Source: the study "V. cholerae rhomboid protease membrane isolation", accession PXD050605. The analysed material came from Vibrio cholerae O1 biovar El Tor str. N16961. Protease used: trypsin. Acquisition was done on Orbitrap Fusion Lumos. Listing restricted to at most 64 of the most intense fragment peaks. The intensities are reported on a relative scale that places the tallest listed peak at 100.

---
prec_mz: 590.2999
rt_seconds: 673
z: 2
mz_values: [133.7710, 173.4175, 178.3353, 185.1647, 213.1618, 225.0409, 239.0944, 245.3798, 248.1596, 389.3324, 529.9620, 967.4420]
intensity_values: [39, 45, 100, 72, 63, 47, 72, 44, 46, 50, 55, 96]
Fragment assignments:
ion	m/z
y(2) +TK	248.1596
y(8)	967.4420
b(2) +VL	213.1618
a(2)	185.1647
Top hit: VLAEKEM(+15.99)DTK (confidence 60%)
Neutral mass: 1178.585 Da